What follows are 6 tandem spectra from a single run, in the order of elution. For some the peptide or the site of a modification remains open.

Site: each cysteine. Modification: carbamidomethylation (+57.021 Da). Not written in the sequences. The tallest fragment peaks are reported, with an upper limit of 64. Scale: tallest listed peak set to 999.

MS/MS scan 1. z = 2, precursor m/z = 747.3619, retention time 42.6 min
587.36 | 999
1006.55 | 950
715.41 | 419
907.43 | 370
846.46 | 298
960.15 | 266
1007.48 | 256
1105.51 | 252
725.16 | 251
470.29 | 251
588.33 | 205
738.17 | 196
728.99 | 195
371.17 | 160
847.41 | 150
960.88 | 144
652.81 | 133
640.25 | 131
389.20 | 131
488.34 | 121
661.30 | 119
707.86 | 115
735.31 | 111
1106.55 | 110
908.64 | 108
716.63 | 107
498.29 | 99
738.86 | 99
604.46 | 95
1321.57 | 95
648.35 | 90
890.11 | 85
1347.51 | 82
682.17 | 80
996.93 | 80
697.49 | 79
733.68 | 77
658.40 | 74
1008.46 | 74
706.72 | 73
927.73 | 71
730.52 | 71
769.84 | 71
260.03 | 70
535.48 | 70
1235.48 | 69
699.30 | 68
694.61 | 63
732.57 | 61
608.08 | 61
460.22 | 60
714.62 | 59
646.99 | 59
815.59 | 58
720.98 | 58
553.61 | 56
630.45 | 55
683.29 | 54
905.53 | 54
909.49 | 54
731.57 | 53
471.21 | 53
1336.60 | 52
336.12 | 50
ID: TASEVCMQPTE[+14.0157]VK [70%] or other [30%]
Interpreted peaks: 587.36 y5, 715.41 y6, 846.46 y7, 1006.55 y8, 1321.57 y11, 661.30 y11^2, 260.03 b3, 488.34 b5, 648.35 b6, 907.43 b8, 1347.51 b12, 697.49 y6-H2O, 371.17 b4-H2O, 470.29 b5-H2O, 460.22 a5, 389.20 b4 or y3, 1105.51 b10 or y9, 588.33 y5 M+1, 847.41 y7 M+1, 1007.48 y8 M+1

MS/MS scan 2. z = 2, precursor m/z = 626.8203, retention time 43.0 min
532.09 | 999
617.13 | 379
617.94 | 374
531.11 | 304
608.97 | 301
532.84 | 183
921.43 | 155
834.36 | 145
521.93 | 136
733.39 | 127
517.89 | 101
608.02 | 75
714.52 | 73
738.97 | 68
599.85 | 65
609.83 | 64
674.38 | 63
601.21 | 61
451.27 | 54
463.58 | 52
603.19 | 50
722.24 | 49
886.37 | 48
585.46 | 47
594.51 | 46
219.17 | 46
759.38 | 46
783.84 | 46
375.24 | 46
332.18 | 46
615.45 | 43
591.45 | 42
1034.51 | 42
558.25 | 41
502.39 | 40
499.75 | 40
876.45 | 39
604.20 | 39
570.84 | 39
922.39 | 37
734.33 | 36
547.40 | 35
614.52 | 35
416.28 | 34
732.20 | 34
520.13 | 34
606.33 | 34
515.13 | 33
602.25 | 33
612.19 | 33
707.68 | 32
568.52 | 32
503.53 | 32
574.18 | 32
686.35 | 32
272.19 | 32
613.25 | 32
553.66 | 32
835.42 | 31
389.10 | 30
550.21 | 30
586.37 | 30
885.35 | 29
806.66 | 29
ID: FALSTTTN[+0.9840]GSPR [98%]
Interpreted peaks: 272.19 y2, 416.28 y4, 531.11 y5, 733.39 y7, 834.36 y8, 921.43 y9, 1034.51 y10, 517.89 y10^2, 219.17 b2, 332.18 b3, 520.13 b5, 722.24 b7, 603.19 b6-H2O, 876.45 b9-H2O, 734.33 y7 M+1, 835.42 y8 M+1, 922.39 y9 M+1

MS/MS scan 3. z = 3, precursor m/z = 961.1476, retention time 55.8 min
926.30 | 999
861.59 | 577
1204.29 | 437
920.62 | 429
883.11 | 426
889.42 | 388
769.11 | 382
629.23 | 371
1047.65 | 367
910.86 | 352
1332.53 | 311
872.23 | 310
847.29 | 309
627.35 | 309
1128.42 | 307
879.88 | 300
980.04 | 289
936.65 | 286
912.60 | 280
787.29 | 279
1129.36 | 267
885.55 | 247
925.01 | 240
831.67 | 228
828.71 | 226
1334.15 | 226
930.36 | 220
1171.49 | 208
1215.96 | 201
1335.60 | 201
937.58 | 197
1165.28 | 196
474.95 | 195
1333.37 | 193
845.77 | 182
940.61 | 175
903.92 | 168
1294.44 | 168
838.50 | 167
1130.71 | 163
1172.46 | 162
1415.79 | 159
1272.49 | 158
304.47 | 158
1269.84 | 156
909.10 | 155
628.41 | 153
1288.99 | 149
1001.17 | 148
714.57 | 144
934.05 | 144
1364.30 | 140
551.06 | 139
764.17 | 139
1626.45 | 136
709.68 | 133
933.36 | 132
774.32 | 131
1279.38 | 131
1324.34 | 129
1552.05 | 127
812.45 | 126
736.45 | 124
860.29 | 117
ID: SQPHTITVHILDKDYCIACPPEER selected as M+2 [55%] or other [45%]
Interpreted peaks: 627.35 y5, 787.29 y6, 1294.44 y10, 769.11 y12^2, 1165.28 y19^2, 1332.53 y22^2, 551.06 b5, 1288.99 b22^2, 883.11 y14^2 or y22-H2O^3, 628.41 y5 M+1

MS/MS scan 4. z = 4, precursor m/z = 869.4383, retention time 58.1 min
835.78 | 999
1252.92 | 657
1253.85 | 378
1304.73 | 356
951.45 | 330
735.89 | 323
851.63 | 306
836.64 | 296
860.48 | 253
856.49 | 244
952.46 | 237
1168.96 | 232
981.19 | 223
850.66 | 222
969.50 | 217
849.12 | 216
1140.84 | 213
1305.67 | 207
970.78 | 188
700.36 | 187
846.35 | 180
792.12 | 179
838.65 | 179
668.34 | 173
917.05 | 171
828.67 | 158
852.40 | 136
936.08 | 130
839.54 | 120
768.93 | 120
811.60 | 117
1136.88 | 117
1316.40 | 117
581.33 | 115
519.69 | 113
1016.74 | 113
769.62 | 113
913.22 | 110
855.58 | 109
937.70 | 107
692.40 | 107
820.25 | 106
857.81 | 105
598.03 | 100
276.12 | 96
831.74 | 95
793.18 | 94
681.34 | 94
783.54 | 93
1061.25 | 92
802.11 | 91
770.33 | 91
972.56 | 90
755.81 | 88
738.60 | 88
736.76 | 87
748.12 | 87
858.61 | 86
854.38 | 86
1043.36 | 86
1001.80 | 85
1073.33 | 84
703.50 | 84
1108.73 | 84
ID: GHSMVVTGSLPAGCSAQSYIAPLDHQTYAAGAVR selected as M+2 [85%] or GHSMVVTGSLPAGCSAQSYIAPLDHQ[+0.9840]TYAAGAVR selected as M+1 [5%]
A deamidated peptide is hard to tell from a heavier isotope of the unmodified one.
Interpreted peaks, taking the likeliest candidate: 792.12 y15^2, 917.05 y17^2, 981.19 y18^2, 1016.74 y19^2, 1168.96 y22^2, 1252.92 y24^2, 835.78 y24^3, 856.49 b9, 969.50 b10, 598.03 b13^2, 951.45 b10-H2O, 855.58 b18-H2O^2, 952.46 b10-H2O M+1

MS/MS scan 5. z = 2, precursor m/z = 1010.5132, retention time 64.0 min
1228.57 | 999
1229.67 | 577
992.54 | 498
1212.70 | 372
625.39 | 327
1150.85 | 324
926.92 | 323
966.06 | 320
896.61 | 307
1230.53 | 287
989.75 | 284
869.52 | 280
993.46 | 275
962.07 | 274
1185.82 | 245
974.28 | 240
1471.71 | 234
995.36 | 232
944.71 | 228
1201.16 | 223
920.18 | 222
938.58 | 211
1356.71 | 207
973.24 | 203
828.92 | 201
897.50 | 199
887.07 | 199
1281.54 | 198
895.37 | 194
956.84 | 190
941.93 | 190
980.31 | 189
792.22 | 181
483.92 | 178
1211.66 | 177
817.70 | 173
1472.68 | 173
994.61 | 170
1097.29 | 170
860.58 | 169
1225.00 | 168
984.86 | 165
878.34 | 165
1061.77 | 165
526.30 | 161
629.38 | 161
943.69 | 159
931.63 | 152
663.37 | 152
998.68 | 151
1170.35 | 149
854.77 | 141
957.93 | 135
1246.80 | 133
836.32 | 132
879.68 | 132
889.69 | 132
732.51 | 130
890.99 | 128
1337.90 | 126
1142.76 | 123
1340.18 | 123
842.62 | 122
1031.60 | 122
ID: SLVFTDKPDFMIGNSYGK selected as M+1 [75%] or other [25%]
Interpreted peaks: 625.39 y6, 869.52 y8, 1228.57 y11, 1356.71 y12, 1471.71 y13, 663.37 b6, 1281.54 b11, 860.58 a8 or y15^2, 1229.67 y11 M+1, 1472.68 y13 M+1

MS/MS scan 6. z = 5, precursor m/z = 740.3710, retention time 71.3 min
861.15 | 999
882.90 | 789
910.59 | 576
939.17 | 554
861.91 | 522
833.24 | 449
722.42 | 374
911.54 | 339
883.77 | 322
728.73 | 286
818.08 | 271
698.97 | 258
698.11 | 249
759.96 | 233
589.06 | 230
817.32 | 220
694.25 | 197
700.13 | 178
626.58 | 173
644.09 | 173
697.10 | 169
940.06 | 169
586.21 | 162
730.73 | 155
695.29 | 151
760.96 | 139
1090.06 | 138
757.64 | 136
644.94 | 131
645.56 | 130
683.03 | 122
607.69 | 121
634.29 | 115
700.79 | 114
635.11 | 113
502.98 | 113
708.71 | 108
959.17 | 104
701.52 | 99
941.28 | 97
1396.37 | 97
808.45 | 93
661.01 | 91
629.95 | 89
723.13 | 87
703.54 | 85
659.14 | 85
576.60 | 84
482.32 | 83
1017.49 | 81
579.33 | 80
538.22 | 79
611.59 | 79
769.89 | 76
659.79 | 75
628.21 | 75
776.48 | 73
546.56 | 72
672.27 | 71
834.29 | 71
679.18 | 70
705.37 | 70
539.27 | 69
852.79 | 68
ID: VIHDIAEM[+15.9949]DKVQ[+0.9840]PGDVLVSDMTDPDWEPIMKR selected as M+1 [55%] or VIHDIAEM[+15.9949]DKVQPGDVLVSDMTDPDWEPIMKR selected as M+2 [35%]
A deamidated peptide is hard to tell from a heavier isotope of the unmodified one.
Interpreted peaks, taking the likeliest candidate: 759.96 y12^2, 861.15 y14^2, 910.59 y15^2, 634.29 b11^2, 698.97 b12^2, 833.24 b15^2, 882.90 b16^2, 589.06 b16^3, 939.17 b17^2, 659.79 b18^3, 1090.06 b20^2

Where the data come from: Experimental condition: organism: Azotobacter chroococcum; strain: NCIMB 8003; material: cells. Proteins were digested with trypsin. MS2 spectra: CID, acquired on Orbitrap Fusion. Low-resolution MS/MS; allow 0.5 m/z on fragment masses.